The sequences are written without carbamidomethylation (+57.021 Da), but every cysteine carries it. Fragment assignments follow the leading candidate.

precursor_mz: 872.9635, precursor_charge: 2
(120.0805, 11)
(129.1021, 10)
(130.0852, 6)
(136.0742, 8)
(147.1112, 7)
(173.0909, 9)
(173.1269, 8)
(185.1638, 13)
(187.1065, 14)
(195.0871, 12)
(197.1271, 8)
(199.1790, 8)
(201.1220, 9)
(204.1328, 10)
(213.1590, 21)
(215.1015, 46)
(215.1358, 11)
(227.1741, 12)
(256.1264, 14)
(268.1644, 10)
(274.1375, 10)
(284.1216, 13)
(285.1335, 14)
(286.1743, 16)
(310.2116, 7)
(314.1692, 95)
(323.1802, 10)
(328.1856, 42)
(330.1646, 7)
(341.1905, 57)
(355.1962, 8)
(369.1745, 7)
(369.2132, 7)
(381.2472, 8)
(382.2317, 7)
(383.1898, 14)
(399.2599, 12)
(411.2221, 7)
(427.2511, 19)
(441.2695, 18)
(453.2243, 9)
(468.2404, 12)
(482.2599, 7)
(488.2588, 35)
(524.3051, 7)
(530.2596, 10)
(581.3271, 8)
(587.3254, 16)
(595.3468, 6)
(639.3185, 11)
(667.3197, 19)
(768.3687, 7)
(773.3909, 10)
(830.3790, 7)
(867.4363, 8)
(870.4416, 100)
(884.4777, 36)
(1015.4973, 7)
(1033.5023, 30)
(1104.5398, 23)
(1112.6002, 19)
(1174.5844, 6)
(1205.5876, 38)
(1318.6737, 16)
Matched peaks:
m/z 870.4416: y(8)
m/z 314.1692: b(3)
m/z 341.1905: y(3)
m/z 215.1015: b(2)
m/z 328.1856: DVL internal
m/z 1205.5876: y(11)
m/z 488.2588: y(4)
m/z 1033.5023: y(9)
m/z 1104.5398: y(10)
m/z 213.1590: VL internal
m/z 427.2511: b(4)
m/z 667.3197: PGEVFH internal
m/z 441.2695: DVLL internal
m/z 1318.6737: y(12)
m/z 286.1743: a(3)
m/z 587.3254: y(5)
m/z 383.1898: PGEV internal
m/z 187.1065: a(2)
m/z 285.1335: FH internal
m/z 185.1638: VL-28 internal
m/z 284.1216: PGE internal
m/z 227.1741: LL internal
m/z 399.2599: a(4)
m/z 195.0871: HG internal
m/z 215.1358: LT internal
m/z 120.0805: immonium F
m/z 323.1802: y(3)-18
m/z 204.1328: y(2)
m/z 129.1021: y(1)-18
m/z 530.2596: PGEVF internal
m/z 773.3909: y(7)
m/z 173.0909: TA internal
m/z 136.0742: immonium Y
m/z 199.1790: LL-28 internal
m/z 197.1271: LT-18 internal
m/z 1015.4973: y(9)-18
m/z 147.1112: y(1)
m/z 130.0852: y(1)-17
Top candidate: VDVLLTAYPGEVFHGK (confidence 0.99)
Formula: C82H125N19O23
Precursor mass error: -4.1 ppm
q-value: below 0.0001
Species: Nitrospira moscoviensis
Precursor neutral mass: 1743.912 Da
Order not fixed by the main ion series: V1-D2, G10-E11

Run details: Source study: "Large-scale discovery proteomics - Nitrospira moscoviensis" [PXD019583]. Sample: Nitrospira moscoviensis. The proteins were cleaved with trypsin. Instrument used: Q Exactive.